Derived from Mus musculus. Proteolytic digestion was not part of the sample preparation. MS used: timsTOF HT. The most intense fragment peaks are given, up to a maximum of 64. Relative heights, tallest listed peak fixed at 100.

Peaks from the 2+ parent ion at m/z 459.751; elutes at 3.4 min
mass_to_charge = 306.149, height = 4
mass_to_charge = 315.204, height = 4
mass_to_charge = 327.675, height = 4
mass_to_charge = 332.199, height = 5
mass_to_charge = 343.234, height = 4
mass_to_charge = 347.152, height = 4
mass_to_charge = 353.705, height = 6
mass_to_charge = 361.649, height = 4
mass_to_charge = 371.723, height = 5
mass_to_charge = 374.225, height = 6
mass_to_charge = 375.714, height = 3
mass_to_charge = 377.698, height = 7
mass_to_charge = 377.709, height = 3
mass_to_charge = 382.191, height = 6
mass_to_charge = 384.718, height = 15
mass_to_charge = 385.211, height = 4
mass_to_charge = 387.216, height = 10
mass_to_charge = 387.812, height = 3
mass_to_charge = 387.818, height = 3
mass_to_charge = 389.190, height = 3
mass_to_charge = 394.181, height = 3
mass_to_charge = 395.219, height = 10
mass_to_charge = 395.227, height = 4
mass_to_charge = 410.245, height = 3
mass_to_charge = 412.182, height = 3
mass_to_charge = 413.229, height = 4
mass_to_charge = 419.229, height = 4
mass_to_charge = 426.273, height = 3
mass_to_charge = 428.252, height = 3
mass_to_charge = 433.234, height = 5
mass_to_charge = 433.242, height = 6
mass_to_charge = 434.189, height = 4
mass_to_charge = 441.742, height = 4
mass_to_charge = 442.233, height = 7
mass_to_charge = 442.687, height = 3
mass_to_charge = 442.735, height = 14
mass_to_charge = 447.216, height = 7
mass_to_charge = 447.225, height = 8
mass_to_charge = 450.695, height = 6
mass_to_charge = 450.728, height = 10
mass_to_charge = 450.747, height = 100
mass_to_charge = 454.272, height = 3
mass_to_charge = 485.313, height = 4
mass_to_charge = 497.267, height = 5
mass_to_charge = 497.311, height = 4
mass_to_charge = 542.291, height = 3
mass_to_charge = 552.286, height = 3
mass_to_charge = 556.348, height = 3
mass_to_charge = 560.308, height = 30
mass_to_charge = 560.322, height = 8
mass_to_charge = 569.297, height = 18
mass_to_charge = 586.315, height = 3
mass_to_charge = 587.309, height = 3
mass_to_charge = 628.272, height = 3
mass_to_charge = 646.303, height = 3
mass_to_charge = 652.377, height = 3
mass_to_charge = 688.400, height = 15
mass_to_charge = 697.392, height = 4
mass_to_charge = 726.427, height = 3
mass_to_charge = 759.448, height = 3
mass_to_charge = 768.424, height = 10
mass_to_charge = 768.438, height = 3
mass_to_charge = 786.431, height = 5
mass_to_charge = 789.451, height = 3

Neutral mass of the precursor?
It is 917.487 Da, since (m/z − 1.00728) × 2 gives that value.

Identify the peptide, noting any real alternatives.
{"ETKLDKAN": 0.99}

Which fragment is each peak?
{"y3": 332.199, "y4": 447.216, "y5": 560.308, "y6": 688.400, "y7": 789.451, "y7^2+": 395.227, "b5": 587.309, "b7": 786.431, "y5-18": 542.291, "b4-18": 454.272, "b5-18": 569.297, "b6-18": 697.392, "b7-18": 768.424, "b7-18^2+": 384.718, "b7-17^2+": 385.211, "parent-18^2+": 450.747, "int. TKL": 343.234, "int. LDKA": 428.252, "int. KLDK": 485.313}

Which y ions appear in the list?
y3, y4, y5, y6 and y7.